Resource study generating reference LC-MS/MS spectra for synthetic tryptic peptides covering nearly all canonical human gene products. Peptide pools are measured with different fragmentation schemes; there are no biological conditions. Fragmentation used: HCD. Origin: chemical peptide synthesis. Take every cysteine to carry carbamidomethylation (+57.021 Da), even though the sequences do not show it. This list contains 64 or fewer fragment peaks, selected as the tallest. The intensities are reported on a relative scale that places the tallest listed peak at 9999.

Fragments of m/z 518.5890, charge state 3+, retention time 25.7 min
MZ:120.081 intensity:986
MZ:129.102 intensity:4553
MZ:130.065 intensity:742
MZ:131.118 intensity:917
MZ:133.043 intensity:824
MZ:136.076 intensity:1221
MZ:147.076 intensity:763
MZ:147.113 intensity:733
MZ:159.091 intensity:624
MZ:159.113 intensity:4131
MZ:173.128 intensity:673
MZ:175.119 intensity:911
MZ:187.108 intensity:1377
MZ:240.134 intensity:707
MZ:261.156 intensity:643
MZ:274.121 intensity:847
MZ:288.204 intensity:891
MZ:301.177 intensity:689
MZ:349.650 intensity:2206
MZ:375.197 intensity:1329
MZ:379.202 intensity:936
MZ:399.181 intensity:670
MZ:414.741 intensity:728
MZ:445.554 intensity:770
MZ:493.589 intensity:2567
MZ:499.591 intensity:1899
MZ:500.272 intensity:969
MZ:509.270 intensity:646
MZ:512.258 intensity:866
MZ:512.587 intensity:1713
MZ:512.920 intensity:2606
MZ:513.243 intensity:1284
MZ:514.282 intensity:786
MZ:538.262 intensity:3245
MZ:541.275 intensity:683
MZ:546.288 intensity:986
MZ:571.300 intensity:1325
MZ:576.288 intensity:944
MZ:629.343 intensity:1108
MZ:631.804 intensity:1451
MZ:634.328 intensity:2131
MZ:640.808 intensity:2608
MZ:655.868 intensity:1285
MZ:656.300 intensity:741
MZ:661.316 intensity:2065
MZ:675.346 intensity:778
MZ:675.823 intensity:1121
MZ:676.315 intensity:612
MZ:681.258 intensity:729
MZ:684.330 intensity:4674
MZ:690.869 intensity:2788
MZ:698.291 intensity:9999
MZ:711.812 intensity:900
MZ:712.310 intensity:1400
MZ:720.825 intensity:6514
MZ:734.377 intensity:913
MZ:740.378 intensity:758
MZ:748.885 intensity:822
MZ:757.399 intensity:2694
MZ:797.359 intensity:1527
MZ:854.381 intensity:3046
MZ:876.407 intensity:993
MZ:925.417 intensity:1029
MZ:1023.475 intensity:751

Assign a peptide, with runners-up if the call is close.
SVKWQAGVCYNGGK
ID confidence: near certain
Not ruled out: nothing close

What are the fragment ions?
| m/z | ion |
|---|---|
| 698.291 | y6 |
| 684.330 | y12^2 |
| 129.102 | y1-H2O |
| 159.113 | a2 |
| 538.262 | y5 |
| 854.381 | y8 |
| 757.399 | b7 |
| 512.920 | p-H2O^3 13C |
| 349.650 | y6^2 |
| 512.587 | p-H2O^3 |
| 797.359 | y7 |
| 187.108 | b2 |
| 375.197 | y4 |
| 136.076 | immonium Y |
| 675.823 | b12^2 |
| 629.343 | b5 |
| 925.417 | y9 |
| 379.202 | b7^2 |
| 133.043 | immonium C(cam) |
| 740.378 | b7-NH3 |
| 147.113 | y1 |
| 681.258 | y6-NH3 |
| 399.181 | y7^2 |
| 261.156 | y3 |
| 159.091 | immonium W |